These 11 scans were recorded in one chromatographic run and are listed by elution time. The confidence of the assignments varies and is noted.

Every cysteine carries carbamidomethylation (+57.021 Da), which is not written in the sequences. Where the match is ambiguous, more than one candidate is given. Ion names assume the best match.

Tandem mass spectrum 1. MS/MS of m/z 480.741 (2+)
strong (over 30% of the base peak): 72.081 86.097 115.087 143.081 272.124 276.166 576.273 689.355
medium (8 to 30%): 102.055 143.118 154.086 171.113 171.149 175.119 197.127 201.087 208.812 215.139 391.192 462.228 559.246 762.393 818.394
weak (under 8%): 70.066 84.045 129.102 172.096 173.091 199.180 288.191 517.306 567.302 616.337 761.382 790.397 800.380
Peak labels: [(276.166, "y2"), (143.081, "b2"), (576.273, "y5"), (115.087, "a2"), (86.097, "immonium L/I"), (689.355, "y6"), (272.124, "b3"), (102.055, "immonium E"), (818.394, "y7"), (462.228, "y4"), (391.192, "y3"), (201.087, "AE internal"), (175.119, "y1"), (559.246, "y5-NH3"), (800.380, "y7-H2O"), (84.045, "immonium E-H2O"), (173.091, "AE-CO internal")]
Suggested sequence: AAELNADTR
P(correct): 0.99
Source protein: Small ribosomal subunit protein uS13 (rpsM, A0A9R0NRE2)
Residues: 22-30
Neutral mass: 959.467 Da

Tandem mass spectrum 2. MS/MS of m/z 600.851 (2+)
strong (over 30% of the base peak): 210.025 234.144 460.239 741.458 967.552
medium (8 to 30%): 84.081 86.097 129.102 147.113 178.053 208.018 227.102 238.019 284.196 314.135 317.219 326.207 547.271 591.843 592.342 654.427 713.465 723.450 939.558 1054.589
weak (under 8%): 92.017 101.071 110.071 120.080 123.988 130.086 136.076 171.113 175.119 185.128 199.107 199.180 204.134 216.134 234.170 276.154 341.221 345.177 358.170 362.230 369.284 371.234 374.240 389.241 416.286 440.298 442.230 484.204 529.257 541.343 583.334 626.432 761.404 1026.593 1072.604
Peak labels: [(234.144, "y2"), (741.458, "b7"), (967.552, "b9"), (460.239, "y4"), (129.102, "y1-H2O"), (147.113, "y1"), (86.097, "immonium L/I"), (939.558, "a9"), (654.427, "b6"), (1054.589, "b10"), (84.081, "immonium K-NH3"), (592.342, "precursor-NH3++"), (284.196, "AIV internal"), (723.450, "b7-H2O"), (591.843, "precursor-H2O++"), (227.102, "PE internal"), (547.271, "y5"), (713.465, "a7"), (314.135, "SPE internal"), (130.086, "y1-NH3"), (216.134, "y2-H2O"), (199.107, "PE-CO internal"), (626.432, "a6"), (362.230, "b7-H2O++"), (1026.593, "y10-H2O"), (185.128, "AI internal"), (440.298, "b4"), (442.230, "y4-H2O"), (345.177, "y3-H2O"), (371.234, "b7++"), (761.404, "y7"), (541.343, "b5"), (529.257, "y5-H2O")]
Suggested sequence: RAIVTLSPESK
P(correct): 0.99
Source protein: Large ribosomal subunit protein uL23 (rplW, A0A9R0NRA8)
Residues: 83-93
Neutral mass: 1199.687 Da

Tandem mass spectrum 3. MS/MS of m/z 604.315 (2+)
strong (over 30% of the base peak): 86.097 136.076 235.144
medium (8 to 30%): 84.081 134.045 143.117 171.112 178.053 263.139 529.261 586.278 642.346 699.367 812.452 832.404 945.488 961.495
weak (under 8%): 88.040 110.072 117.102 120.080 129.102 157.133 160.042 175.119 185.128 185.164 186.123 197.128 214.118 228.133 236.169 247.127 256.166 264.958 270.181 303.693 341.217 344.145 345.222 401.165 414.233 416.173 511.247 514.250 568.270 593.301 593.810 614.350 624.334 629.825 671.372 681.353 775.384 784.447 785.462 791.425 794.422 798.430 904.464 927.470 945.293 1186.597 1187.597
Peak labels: [(235.144, "a2"), (136.076, "immonium Y"), (86.097, "immonium L/I"), (263.139, "b2"), (945.488, "y9"), (832.404, "y8"), (143.117, "LG-CO internal"), (961.495, "b9"), (171.112, "LG internal"), (134.045, "y1"), (84.081, "immonium K-NH3"), (186.123, "GK internal"), (247.127, "y2"), (414.233, "LGKD internal"), (514.250, "y5-H2O"), (401.165, "DDLG internal"), (775.384, "y7"), (270.181, "VLG internal"), (88.040, "immonium D"), (927.470, "y9-H2O"), (344.145, "DDL internal")]
Suggested sequence: YVLGKDDLGLD
P(correct): 0.99
Source protein: Orotate phosphoribosyltransferase (pyrE, A0A9R0UG48)
Residues: 177-187
Neutral mass: 1206.615 Da

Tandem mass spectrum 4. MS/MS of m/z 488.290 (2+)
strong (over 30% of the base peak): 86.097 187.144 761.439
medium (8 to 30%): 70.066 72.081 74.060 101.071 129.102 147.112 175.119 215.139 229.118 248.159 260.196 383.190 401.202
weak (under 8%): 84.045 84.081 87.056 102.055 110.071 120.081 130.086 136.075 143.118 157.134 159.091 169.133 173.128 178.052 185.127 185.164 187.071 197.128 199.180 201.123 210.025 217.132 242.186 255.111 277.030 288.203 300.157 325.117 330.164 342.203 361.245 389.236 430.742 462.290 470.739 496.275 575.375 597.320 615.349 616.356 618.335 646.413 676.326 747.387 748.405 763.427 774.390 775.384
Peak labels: [(187.144, "a2"), (761.439, "y7"), (86.097, "immonium L/I"), (215.139, "b2"), (229.118, "LD internal"), (383.190, "b4-H2O"), (129.102, "y1-H2O"), (74.060, "a1"), (147.112, "y1"), (248.159, "y2"), (401.202, "b4"), (646.413, "y6"), (462.290, "y4"), (201.123, "LD-CO internal"), (496.275, "b5-H2O"), (575.375, "y5"), (84.081, "immonium K-NH3"), (330.164, "b3"), (361.245, "y3"), (300.157, "LDA internal"), (130.086, "y1-NH3"), (197.128, "b2-H2O"), (157.134, "AL-CO internal"), (187.071, "DA internal"), (185.127, "AL internal"), (597.320, "b6-H2O")]
Suggested sequence: TLDALTITK
P(correct): 0.99
Source protein: Beta-lactamase class B (RAM_31190, A0A9R0UBG7)
Residues: 21-29
Neutral mass: 974.565 Da

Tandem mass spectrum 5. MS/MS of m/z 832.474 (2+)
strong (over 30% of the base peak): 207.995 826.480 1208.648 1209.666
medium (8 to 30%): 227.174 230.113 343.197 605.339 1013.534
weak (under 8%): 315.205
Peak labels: [(826.480, "y7"), (1208.648, "y11"), (343.197, "LSAA internal"), (230.113, "SAA internal"), (227.174, "b2")]
Suggested sequence: LLSAAPVADPILQAER
P(correct): 0.60
Neutral mass: 1662.933 Da

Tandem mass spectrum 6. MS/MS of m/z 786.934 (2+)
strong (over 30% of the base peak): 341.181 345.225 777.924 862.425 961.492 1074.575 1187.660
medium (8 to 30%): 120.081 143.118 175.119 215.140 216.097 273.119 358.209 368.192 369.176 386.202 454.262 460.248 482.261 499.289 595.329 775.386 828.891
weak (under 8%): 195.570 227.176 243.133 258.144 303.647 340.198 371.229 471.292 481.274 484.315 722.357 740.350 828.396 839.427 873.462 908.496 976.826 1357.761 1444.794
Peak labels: [(1074.575, "y10"), (961.492, "y9"), (862.425, "y8"), (1187.660, "y11"), (777.924, "precursor-H2O++"), (345.225, "y3"), (369.176, "b4-NH3"), (216.097, "b2"), (482.261, "b5-NH3"), (386.202, "b4"), (775.386, "y7"), (175.119, "y1"), (273.119, "b3"), (368.192, "b4-H2O"), (460.248, "y4"), (358.209, "a4"), (499.289, "b5"), (258.144, "SGI internal"), (481.274, "b5-H2O"), (1357.761, "y13"), (1444.794, "y14"), (371.229, "SGII internal"), (471.292, "a5"), (227.176, "II internal")]
Suggested sequence: QSGIILVSTVDDGLR
P(correct): 0.99
Source protein: Histidinol dehydrogenase (hisD, A0A9R0U7M6)
Residues: 313-327
Neutral mass: 1571.853 Da

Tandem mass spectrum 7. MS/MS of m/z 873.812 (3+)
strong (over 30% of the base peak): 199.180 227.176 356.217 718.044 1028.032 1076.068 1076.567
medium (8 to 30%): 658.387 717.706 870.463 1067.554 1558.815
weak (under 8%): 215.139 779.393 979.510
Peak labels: [(1076.567, "y22++ M+1"), (356.217, "b3"), (1076.068, "y22++"), (199.180, "a2"), (227.176, "b2"), (658.387, "y6"), (870.463, "y8"), (1067.554, "y22-NH3++"), (779.393, "y15++")]
Suggested sequence: LIELPPGTAGLPGHGPELPDLPTTAR
P(correct): 0.60
Neutral mass: 2618.414 Da

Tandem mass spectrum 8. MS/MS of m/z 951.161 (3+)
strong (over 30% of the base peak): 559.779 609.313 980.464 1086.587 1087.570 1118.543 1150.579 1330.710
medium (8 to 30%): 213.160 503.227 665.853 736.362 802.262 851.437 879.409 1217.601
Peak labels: [(1150.579, "y10"), (980.464, "y8"), (609.313, "b11++"), (1330.710, "b12"), (559.779, "b10++"), (1118.543, "b10"), (1217.601, "b11"), (213.160, "b2"), (736.362, "b6"), (665.853, "b12++"), (851.437, "b16++"), (879.409, "y7")]
Suggested sequence: LVEEHQGPVEVLVSNAGLTDDTLLM(+15.99)R
P(correct): 0.90
Source protein: 3-oxoacyl-[acyl-carrier-protein] reductase (RAM_25155, A0A9R0UA44)
Residues: 61-86
Neutral mass: 2850.461 Da

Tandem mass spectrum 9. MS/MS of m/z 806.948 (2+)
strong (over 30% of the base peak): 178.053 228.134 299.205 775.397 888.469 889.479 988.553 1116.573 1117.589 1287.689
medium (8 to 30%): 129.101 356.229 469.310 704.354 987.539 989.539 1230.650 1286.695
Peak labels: [(775.397, "y7"), (1116.573, "y10"), (228.134, "b3"), (888.469, "y8"), (1286.695, "y12"), (987.539, "y9"), (704.354, "y6")]
Suggested sequence: LGGVGLEVLAEEVATR
P(correct): 0.90
Source protein: Glutamate synthase (NADPH/NADH) large chain (RAM_11740, A0A9R0NUF9)
Residues: 771-786
Neutral mass: 1611.881 Da

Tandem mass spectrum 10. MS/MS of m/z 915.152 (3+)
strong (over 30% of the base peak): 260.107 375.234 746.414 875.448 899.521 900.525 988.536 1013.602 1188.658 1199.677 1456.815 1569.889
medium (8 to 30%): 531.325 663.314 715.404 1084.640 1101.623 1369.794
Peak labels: [(875.448, "y8"), (375.234, "y3"), (1188.658, "y11"), (746.414, "y7"), (988.536, "y9"), (663.314, "b12-H2O++"), (1101.623, "y10"), (531.325, "y5")]
Suggested sequence: ELNEKAEEELTGLVSLLESQGVTVR
P(correct): 0.90
Source protein: Glycine amidinotransferase (RAM_32010, A0A9R0P264)
Residues: 58-82
Neutral mass: 2742.434 Da

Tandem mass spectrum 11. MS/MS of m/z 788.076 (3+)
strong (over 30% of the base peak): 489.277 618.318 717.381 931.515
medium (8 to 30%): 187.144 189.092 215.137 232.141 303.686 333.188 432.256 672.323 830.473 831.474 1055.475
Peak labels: [(489.277, "y5"), (717.381, "y7"), (618.318, "y6"), (931.515, "y9"), (831.474, "y8 M+1"), (830.473, "y8"), (215.137, "TI internal"), (187.144, "TI-CO internal"), (432.256, "y4"), (333.188, "y3"), (672.323, "b7"), (232.141, "y2")]
Suggested sequence: VGATEVDPIGDYTITLVEGVTGR
P(correct): 0.90
Source protein: Transcription antitermination protein NusB (nusB, A0A9R0U841)
Residues: 45-67
Neutral mass: 2361.206 Da

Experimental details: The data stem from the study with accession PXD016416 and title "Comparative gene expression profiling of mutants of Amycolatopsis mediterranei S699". Sample organism: Amycolatopsis mediterranei S699. Sample conditions: material: cells. Digestion was done with trypsin. Measurements were performed with Q Exactive as the instrument.